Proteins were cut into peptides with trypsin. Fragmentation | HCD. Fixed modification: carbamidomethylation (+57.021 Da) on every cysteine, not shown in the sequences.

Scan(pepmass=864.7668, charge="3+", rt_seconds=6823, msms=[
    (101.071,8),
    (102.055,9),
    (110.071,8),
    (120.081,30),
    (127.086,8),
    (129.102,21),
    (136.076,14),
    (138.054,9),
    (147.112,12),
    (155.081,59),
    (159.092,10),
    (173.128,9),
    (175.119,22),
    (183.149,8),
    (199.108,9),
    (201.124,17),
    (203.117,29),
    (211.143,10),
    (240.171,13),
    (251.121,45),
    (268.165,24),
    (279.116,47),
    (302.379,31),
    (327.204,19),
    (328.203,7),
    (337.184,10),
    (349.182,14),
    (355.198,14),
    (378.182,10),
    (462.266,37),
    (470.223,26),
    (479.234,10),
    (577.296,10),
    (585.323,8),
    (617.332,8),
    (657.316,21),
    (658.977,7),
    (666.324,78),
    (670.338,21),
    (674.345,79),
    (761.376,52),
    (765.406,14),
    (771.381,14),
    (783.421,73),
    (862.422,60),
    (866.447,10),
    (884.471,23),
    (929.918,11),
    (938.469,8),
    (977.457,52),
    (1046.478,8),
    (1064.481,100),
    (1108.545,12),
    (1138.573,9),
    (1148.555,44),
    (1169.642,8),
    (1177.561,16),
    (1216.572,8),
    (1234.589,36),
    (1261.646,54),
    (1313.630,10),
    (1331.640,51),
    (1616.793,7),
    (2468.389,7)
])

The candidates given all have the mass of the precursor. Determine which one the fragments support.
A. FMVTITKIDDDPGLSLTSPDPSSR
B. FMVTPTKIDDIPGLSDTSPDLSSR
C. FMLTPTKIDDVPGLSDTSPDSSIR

Final answer: B, FMVTPTKIDDIPGLSDTSPDLSSR. Matched b and y ion counts: 9 for A, 18 for B and 14 for C.

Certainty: firm
What each peak is:
120.081 immonium F
127.086 int. PG-CO
155.081 int. PG
173.128 int. VT-CO
175.119 y(1)
183.149 int. IP-CO
199.108 int. TP
201.124 int. VT
211.143 int. IP
251.121 a(2)
268.165 int. IPG
279.116 b(2)
327.204 int. PTK
328.203 int. PTK isotope
349.182 y(3)
355.198 int. PGLS
378.182 b(3)
462.266 y(4)
470.223 int. PGLSD
479.234 b(4)
577.296 y(5)
657.316 y(6)-NH3
666.324 y(13)(2+)
670.338 int. PTKIDD
674.345 y(6)
761.376 y(7)
771.381 y(15)-H2O(2+)
862.422 y(8)
977.457 y(9)
1046.478 y(10)-H2O
1064.481 y(10)
1148.555 b(10)
1177.561 y(11)
1216.572 y(12)-H2O
1234.589 y(12)
1261.646 b(11)
1313.630 y(13)-H2O
1331.640 y(13)